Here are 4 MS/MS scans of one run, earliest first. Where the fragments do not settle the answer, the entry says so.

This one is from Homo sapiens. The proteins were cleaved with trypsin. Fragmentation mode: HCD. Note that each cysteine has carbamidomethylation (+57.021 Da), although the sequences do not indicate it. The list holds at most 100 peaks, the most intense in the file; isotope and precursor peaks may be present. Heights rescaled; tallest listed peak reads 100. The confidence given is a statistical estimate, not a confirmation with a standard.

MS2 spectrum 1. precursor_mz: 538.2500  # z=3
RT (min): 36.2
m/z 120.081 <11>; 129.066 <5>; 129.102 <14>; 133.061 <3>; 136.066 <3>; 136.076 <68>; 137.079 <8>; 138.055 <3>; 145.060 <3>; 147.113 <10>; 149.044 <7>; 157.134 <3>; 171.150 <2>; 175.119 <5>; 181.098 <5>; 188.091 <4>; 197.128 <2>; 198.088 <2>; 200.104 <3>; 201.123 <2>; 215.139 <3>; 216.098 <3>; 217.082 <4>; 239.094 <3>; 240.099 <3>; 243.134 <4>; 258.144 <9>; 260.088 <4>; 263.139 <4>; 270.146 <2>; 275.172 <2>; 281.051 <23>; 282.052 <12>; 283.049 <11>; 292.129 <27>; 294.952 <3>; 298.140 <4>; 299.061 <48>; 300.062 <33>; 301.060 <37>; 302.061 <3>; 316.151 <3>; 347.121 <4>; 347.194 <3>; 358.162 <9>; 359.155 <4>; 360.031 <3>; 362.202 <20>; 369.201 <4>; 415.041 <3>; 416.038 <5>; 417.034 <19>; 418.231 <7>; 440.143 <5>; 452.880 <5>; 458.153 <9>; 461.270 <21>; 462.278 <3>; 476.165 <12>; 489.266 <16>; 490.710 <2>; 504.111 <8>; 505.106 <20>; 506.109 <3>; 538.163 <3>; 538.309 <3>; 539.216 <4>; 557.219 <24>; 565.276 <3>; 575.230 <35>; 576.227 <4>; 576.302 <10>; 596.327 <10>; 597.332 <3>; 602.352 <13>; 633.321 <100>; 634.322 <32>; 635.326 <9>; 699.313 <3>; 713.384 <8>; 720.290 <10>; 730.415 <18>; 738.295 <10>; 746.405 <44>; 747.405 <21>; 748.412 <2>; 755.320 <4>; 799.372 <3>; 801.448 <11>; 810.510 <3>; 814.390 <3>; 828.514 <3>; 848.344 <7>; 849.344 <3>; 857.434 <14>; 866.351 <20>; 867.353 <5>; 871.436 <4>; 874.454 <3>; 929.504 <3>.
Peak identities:
m/z 147.113: y1
m/z 275.172: y2
m/z 362.202: y3
m/z 461.270: y4
m/z 576.302: y5
m/z 633.321: y6
m/z 746.405: y7
m/z 874.454: y8
m/z 145.060: b2
m/z 260.088: b3
m/z 347.121: b4
m/z 476.165: b5
m/z 575.230: b6
m/z 738.295: b7
m/z 866.351: b8
m/z 129.102: y1-H2O
m/z 258.144: y2-NH3
m/z 857.434: y8-NH3
m/z 458.153: b5-H2O
m/z 557.219: b6-H2O
m/z 720.290: b7-H2O
m/z 848.344: b8-H2O
m/z 198.088: internal SQ-H2O
m/z 216.098: internal SQ
m/z 217.082: internal SE
m/z 263.139: internal VY
m/z 292.129: internal YQ
m/z 298.140: internal SEV-H2O
m/z 316.151: internal SEV
m/z 359.155: internal GDVS
m/z 136.076: imm. Y
m/z 137.079: imm. Y isotope
m/z 634.322: y6 isotope
m/z 635.326: y6 2nd isotope
m/z 747.405: y7 isotope
m/z 748.412: y7 2nd isotope
m/z 849.344: b8-H2O isotope
m/z 867.353: b8 isotope
First choice: SGDSEVYQLGDVSQK with an M+1 precursor
Match probability: 90%
Other possibilities: none close
PTMs: none
Calculated mass: 1610.7424 Da
Species: Homo sapiens
Measured neutral mass: 1611.728 Da (M+1 peak)
Order not shown by the fragments: S1-G2

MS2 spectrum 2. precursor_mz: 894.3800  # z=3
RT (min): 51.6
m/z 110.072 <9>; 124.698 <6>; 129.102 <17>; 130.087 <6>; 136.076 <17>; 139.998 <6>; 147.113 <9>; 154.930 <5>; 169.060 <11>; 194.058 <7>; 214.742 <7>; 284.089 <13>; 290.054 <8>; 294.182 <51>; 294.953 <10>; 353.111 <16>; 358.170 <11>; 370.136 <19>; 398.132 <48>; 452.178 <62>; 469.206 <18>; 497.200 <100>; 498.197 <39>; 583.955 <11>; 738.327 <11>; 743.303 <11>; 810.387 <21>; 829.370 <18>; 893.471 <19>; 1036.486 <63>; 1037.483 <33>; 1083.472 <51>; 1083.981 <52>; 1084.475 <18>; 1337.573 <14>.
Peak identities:
m/z 147.113: y1
m/z 294.182: y2
m/z 810.387: y6
m/z 1036.486: y8
m/z 1337.573: y10
m/z 1083.472: y16++
m/z 129.102: y1-H2O
m/z 130.087: y1-NH3
m/z 169.060: b2-H2O
m/z 284.089: b3-H2O
m/z 398.132: b4-H2O
m/z 497.200: b5-H2O
m/z 743.303: internal PEHSYE
m/z 110.072: imm. H
m/z 136.076: imm. Y
m/z 1037.483: y8 isotope
m/z 1083.981: y16++ isotope
m/z 1084.475: y16++ 2nd isotope
First choice: EGDNVNYDWIHWDPEHSYEFK with an M+1 precursor
Match probability: 85%
Other possibilities: something unlisted [15%]
PTMs: none
Calculated mass: 2679.1302 Da
Species: Homo sapiens
Measured neutral mass: 2680.118 Da (M+1 peak)
Order not shown by the fragments: E1-V5, N6-H11, W12-D13, P14-E15, H16-E19

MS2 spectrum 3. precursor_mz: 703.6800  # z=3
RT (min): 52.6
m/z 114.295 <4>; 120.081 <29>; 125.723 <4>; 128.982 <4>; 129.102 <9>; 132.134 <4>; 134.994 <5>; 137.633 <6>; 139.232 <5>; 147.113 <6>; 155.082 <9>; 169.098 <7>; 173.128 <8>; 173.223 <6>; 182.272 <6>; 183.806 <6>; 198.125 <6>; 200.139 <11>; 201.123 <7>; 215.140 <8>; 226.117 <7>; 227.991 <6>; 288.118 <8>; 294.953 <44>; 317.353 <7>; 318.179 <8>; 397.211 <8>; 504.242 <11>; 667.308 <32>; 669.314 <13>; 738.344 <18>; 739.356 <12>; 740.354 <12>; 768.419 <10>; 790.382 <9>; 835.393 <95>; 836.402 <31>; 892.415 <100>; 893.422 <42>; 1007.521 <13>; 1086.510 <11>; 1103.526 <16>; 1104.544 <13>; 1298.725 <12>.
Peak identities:
m/z 147.113: y1
m/z 504.242: y4
m/z 667.308: y5
m/z 738.344: y6
m/z 835.393: y7
m/z 892.415: y8
m/z 318.179: b3
m/z 1103.526: b10
m/z 129.102: y1-H2O
m/z 1086.510: b10-NH3
m/z 155.082: internal GP
m/z 169.098: internal PA
m/z 173.128: internal LS-CO
m/z 201.123: internal LS
m/z 226.117: internal GPA
m/z 120.081: imm. F
m/z 836.402: y7 isotope
m/z 893.422: y8 isotope
First choice: FGLLDQDLSNIGPAYDNQK with an M+1 precursor
Match probability: 90%
Other possibilities: none close
PTMs: none
Calculated mass: 2107.0222 Da
Species: Homo sapiens
Measured neutral mass: 2108.018 Da (M+1 peak)
Order not shown by the fragments: F1-L3, L4-N10, D16-Q18

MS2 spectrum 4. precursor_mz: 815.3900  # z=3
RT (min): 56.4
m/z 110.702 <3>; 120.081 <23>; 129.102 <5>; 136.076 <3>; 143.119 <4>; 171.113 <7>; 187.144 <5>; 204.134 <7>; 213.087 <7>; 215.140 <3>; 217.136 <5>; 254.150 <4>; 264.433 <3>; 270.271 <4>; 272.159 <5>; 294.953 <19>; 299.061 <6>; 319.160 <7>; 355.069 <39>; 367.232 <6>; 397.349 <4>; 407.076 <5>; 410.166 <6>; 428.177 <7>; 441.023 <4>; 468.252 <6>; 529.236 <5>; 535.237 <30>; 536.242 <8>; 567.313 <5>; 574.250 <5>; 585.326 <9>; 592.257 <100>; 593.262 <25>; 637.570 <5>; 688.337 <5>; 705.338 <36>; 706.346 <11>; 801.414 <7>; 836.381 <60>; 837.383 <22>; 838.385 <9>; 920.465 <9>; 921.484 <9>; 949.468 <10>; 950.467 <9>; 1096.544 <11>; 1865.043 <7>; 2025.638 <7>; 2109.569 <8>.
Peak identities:
m/z 204.134: y2
m/z 319.160: y3
m/z 535.237: y5
m/z 592.257: y6
m/z 705.338: y7
m/z 836.381: y8
m/z 949.468: y9
m/z 1096.544: y10
m/z 171.113: b2
m/z 272.159: b3
m/z 585.326: b6
m/z 920.465: b9
m/z 129.102: y1-H2O
m/z 574.250: y6-H2O
m/z 254.150: b3-H2O
m/z 367.232: b4-H2O
m/z 567.313: b6-H2O
m/z 801.414: b8-H2O
m/z 143.119: a2
m/z 187.144: internal TL-CO
m/z 213.087: internal PD
m/z 215.140: internal TL
m/z 120.081: imm. F
m/z 536.242: y5 isotope
m/z 593.262: y6 isotope
m/z 706.346: y7 isotope
m/z 837.383: y8 isotope
m/z 838.385: y8 2nd isotope
m/z 950.467: y9 isotope
First choice: AVTLEASFTPDSQ[Deamidated]FIMIGSEDGK
Match probability: 55%
Other possibilities: AVTLEASFTPDSQFIMIGSEDGK with an M+1 precursor [45%]
A deamidated peptide is hard to tell from a heavier isotope of the unmodified one.
Species: Homo sapiens
Measured neutral mass: 2443.148 Da